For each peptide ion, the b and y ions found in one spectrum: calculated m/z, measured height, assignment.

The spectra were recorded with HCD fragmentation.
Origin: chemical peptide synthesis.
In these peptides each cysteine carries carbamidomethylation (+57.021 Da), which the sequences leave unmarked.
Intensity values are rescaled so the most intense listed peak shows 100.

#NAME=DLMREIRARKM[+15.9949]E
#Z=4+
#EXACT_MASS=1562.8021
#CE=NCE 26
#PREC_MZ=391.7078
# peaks
1) x=148.0604 y=10 = y1+
2) x=229.1183 y=6 = b2+
3) x=307.1762 y=76 = y7+++
4) x=381.2135 y=3 = b9+++
5) x=402.2242 y=4 = y9+++
6) x=423.9118 y=10 = b10+++
7) x=445.9043 y=100 = y10+++
8) x=460.2607 y=6 = y7++
9) x=472.9236 y=8 = b11+++
10) x=483.5990 y=31 = y11+++
11) x=516.2599 y=10 = b4+
12) x=524.7820 y=2 = y8++
13) x=645.3025 y=28 = b5+

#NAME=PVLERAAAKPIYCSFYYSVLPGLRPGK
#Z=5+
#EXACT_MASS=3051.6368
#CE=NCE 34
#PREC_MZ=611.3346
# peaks
1) x=147.1128 y=2 = y1+
2) x=197.1284 y=8 = b2+
3) x=204.1343 y=1 = y2+
4) x=242.1537 y=1 = y7+++
5) x=298.1818 y=1 = b5++
6) x=301.1870 y=4 = y3+
7) x=310.2125 y=2 = b3+
8) x=314.2005 y=1 = y6++
9) x=362.7269 y=58 = y7++
10) x=369.2189 y=1 = b7++
11) x=404.7374 y=1 = b8++
12) x=419.2689 y=5 = y8++
13) x=437.2591 y=1 = b12+++
14) x=439.2551 y=1 = b4+
15) x=457.2881 y=2 = y4+
16) x=468.7849 y=1 = b9++
17) x=490.6026 y=1 = b13+++
18) x=512.3191 y=1 = y10++
19) x=517.3113 y=1 = b10++
20) x=519.6133 y=4 = b14+++
21) x=568.6361 y=5 = b15+++
22) x=570.3722 y=3 = y5+
23) x=573.8533 y=1 = b11++
24) x=593.8508 y=1 = y11++
25) x=595.3562 y=2 = b5+
26) x=622.9905 y=2 = b16+++
27) x=627.3937 y=19 = y6+
28) x=655.3850 y=1 = b12++
29) x=666.3933 y=2 = b6+
30) x=677.3450 y=1 = b17+++
31) x=706.3557 y=1 = b18+++
32) x=724.4464 y=100 = y7+
33) x=735.4003 y=2 = b13++
34) x=737.4304 y=5 = b7+
35) x=778.9163 y=7 = b14++
36) x=796.4242 y=1 = y21+++
37) x=808.4676 y=9 = b8+
38) x=837.5305 y=7 = y8+
39) x=852.4505 y=16 = b15++
40) x=872.4480 y=1 = y15++
41) x=933.9822 y=10 = b16++
42) x=936.5625 y=6 = b9+
43) x=969.5177 y=1 = b26+++
44) x=1015.5139 y=2 = b17++
45) x=1023.6309 y=2 = y10+
46) x=1059.0299 y=2 = b18++
47) x=1059.0481 y=2 = y18++
48) x=1146.6993 y=1 = b11+
49) x=1186.6942 y=1 = y11+
50) x=1309.7627 y=1 = b12+
51) x=1349.7576 y=1 = y12+

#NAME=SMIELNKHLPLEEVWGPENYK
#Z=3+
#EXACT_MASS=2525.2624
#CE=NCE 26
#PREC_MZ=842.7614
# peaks
1) x=147.1128 y=10 = y1+
2) x=219.0798 y=38 = b2+
3) x=310.1761 y=10 = y2+
4) x=332.1638 y=14 = b3+
5) x=424.2191 y=9 = y3+
6) x=447.2112 y=3 = y7++
7) x=461.2065 y=16 = b4+
8) x=477.2473 y=26 = b8++
9) x=533.7893 y=21 = b9++
10) x=574.2905 y=7 = b5+
11) x=582.3157 y=7 = b10++
12) x=638.8577 y=10 = b11++
13) x=650.3144 y=27 = y5+
14) x=703.3790 y=18 = b12++
15) x=707.3359 y=94 = y6+
16) x=730.8564 y=51 = y12++
17) x=767.9003 y=51 = b13++
18) x=787.3985 y=10 = y13++
19) x=816.4284 y=3 = b7+
20) x=817.4346 y=38 = b14++
21) x=855.9279 y=4 = y14++
22) x=893.4152 y=100 = y7+
23) x=910.4742 y=12 = b15++
24) x=919.9754 y=3 = y15++
25) x=938.9849 y=9 = b16++
26) x=953.4873 y=5 = b8+
27) x=976.9969 y=6 = y16++
28) x=992.4836 y=25 = y8+
29) x=1033.5389 y=9 = y17++
30) x=1066.5714 y=56 = b9+
31) x=1098.0602 y=30 = y18++
32) x=1109.0541 y=3 = b19++
33) x=1121.5262 y=21 = y9+
34) x=1154.6023 y=12 = y19++
35) x=1250.5688 y=18 = y10+
36) x=1363.6528 y=6 = y11+
37) x=1460.7056 y=37 = y12+
38) x=1573.7897 y=3 = y13+
39) x=1710.8486 y=5 = y14+

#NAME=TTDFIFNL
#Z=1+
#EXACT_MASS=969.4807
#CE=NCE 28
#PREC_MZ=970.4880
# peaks
1) x=203.1026 y=9 = b2+
2) x=246.1448 y=13 = y2+
3) x=318.1296 y=54 = b3+
4) x=393.2133 y=12 = y3+
5) x=465.1980 y=100 = b4+
6) x=506.2973 y=5 = y4+
7) x=578.2820 y=45 = b5+
8) x=725.3505 y=13 = b6+
9) x=768.3926 y=1 = y6+
10) x=839.3934 y=3 = b7+

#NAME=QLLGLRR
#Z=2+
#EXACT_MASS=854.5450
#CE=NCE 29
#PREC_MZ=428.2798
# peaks
1) x=175.1190 y=100 = y1+
2) x=242.1499 y=23 = b2+
3) x=307.7085 y=14 = y5++
4) x=341.2239 y=23 = b6++
5) x=364.2505 y=8 = y6++
6) x=501.3256 y=29 = y4+
7) x=614.4097 y=39 = y5+
8) x=681.4406 y=13 = b6+

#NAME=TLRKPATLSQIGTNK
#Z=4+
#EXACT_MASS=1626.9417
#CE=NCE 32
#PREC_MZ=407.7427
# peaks
1) x=131.0815 y=3 = y2++
2) x=147.1128 y=29 = y1+
3) x=181.6053 y=1 = y3++
4) x=215.1390 y=15 = b2+
5) x=261.1557 y=28 = y2+
6) x=266.6581 y=2 = y5++
7) x=323.5344 y=4 = b9+++
8) x=334.2161 y=2 = b6++
9) x=362.2034 y=12 = y3+
10) x=371.2401 y=6 = b3+
11) x=384.7400 y=9 = b7++
12) x=419.2249 y=100 = y4+
13) x=430.7455 y=4 = y8++
14) x=441.2820 y=17 = b8++
15) x=481.2693 y=2 = y9++
16) x=484.7980 y=25 = b9++
17) x=499.3351 y=5 = b4+
18) x=532.3090 y=19 = y5+
19) x=548.8273 y=19 = b10++
20) x=667.4250 y=14 = b6+
21) x=747.3995 y=4 = y7+
22) x=768.4727 y=3 = b7+
23) x=860.4836 y=6 = y8+
24) x=881.5567 y=3 = b8+
25) x=968.5887 y=1 = b9+

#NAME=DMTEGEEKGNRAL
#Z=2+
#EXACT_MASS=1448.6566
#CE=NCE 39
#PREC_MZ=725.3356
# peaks
1) x=132.1019 y=9 = y1+
2) x=247.0747 y=57 = b2+
3) x=348.1224 y=20 = b3+
4) x=359.2401 y=9 = y3+
5) x=473.2831 y=10 = y4+
6) x=487.2567 y=26 = y9++
7) x=530.3045 y=93 = y5+
8) x=551.7780 y=12 = y10++
9) x=602.3018 y=24 = y11++
10) x=658.3995 y=70 = y6+
11) x=667.8221 y=7 = y12++
12) x=787.4421 y=52 = y7+
13) x=916.4847 y=23 = y8+
14) x=973.5061 y=100 = y9+
15) x=1102.5487 y=46 = y10+
16) x=1203.5964 y=26 = y11+

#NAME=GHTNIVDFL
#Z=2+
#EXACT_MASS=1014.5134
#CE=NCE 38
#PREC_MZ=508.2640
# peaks
1) x=132.1019 y=73 = y1+
2) x=195.0876 y=74 = b2+
3) x=279.1703 y=34 = y2+
4) x=296.1353 y=44 = b3+
5) x=410.1783 y=66 = b4+
6) x=523.2623 y=100 = b5+
7) x=622.3307 y=12 = b6+
8) x=737.3577 y=40 = b7+

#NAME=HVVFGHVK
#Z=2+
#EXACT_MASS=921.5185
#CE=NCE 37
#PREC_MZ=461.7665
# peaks
1) x=147.1128 y=30 = y1+
2) x=237.1346 y=100 = b2+
3) x=246.1812 y=22 = y2+
4) x=336.2030 y=16 = b3+
5) x=339.1795 y=30 = b6++
6) x=383.2401 y=15 = y3+
7) x=388.7137 y=1 = b7++
8) x=440.2616 y=20 = y4+
9) x=483.2714 y=4 = b4+
10) x=540.2929 y=90 = b5+
11) x=587.3300 y=19 = y5+
12) x=677.3518 y=14 = b6+
13) x=686.3984 y=36 = y6+
14) x=785.4669 y=17 = y7+

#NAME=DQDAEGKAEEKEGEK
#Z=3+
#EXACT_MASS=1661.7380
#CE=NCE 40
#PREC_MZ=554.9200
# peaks
1) x=147.1128 y=89 = y1+
2) x=244.0928 y=100 = b2+
3) x=333.1768 y=69 = y3+
4) x=462.2195 y=60 = y4+
5) x=552.7802 y=66 = y10++
6) x=590.3144 y=26 = y5+
7) x=617.3015 y=51 = y11++
8) x=652.8201 y=63 = y12++
9) x=710.3336 y=81 = y13++
10) x=719.3570 y=30 = y6+
11) x=848.3996 y=46 = y7+
12) x=919.4367 y=91 = y8+
13) x=1104.5531 y=38 = y10+

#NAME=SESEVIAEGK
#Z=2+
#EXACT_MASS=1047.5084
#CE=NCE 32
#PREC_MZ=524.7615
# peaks
1) x=147.1128 y=3 = y1+
2) x=204.1343 y=25 = y2+
3) x=217.0819 y=85 = b2+
4) x=304.1139 y=11 = b3+
5) x=308.6869 y=1 = y6++
6) x=333.1768 y=17 = y3+
7) x=404.2140 y=46 = y4+
8) x=416.7242 y=1 = y8++
9) x=433.1565 y=7 = b4+
10) x=517.2980 y=49 = y5+
11) x=532.2249 y=3 = b5+
12) x=616.3665 y=43 = y6+
13) x=645.3090 y=1 = b6+
14) x=745.4091 y=20 = y7+
15) x=832.4411 y=100 = y8+
16) x=961.4836 y=2 = y9+

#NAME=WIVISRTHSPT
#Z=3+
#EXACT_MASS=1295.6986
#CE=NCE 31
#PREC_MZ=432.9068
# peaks
1) x=120.0655 y=2 = y1+
2) x=217.1183 y=100 = y2+
3) x=300.1707 y=7 = b2+
4) x=304.1503 y=14 = y3+
5) x=393.1987 y=2 = y7++
6) x=449.7407 y=9 = y8++
7) x=497.2851 y=1 = b8++
8) x=499.2749 y=16 = y9++
9) x=555.8170 y=9 = y10++
10) x=698.3580 y=1 = y6+
11) x=785.3900 y=22 = y7+
12) x=898.4741 y=23 = y8+
13) x=997.5425 y=4 = y9+

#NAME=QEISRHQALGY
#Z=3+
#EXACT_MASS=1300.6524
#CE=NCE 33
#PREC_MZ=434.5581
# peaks
1) x=182.0812 y=100 = y1+
2) x=239.1026 y=51 = y2+
3) x=258.1085 y=8 = b2+
4) x=352.1867 y=3 = y3+
5) x=371.1925 y=1 = b3+
6) x=376.1959 y=44 = b6++
7) x=440.2252 y=36 = b7++
8) x=458.2245 y=9 = b4+
9) x=466.2408 y=2 = y8++
10) x=475.7438 y=31 = b8++
11) x=522.7829 y=2 = y9++
12) x=560.7965 y=3 = b10++
13) x=614.3256 y=4 = b5+
14) x=751.3846 y=18 = b6+
15) x=879.4431 y=4 = b7+
16) x=950.4802 y=3 = b8+

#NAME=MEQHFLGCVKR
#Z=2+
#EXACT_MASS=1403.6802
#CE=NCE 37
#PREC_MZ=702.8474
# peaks
1) x=175.1190 y=48 = y1+
2) x=261.0904 y=16 = b2+
3) x=303.2139 y=7 = y2+
4) x=366.7129 y=1 = y6++
5) x=389.1489 y=12 = b3+
6) x=402.2823 y=4 = y3+
7) x=440.2471 y=3 = y7++
8) x=508.7766 y=20 = y8++
9) x=526.2078 y=15 = b4+
10) x=562.3130 y=7 = y4+
11) x=572.8058 y=1 = y9++
12) x=619.3344 y=60 = y5+
13) x=637.3271 y=2 = y10++
14) x=673.2762 y=9 = b5+
15) x=732.4185 y=78 = y6+
16) x=786.3604 y=3 = b6+
17) x=879.4869 y=100 = y7+
18) x=1003.4124 y=1 = b8+
19) x=1016.5458 y=37 = y8+
20) x=1144.6044 y=7 = y9+
21) x=1273.6470 y=3 = y10+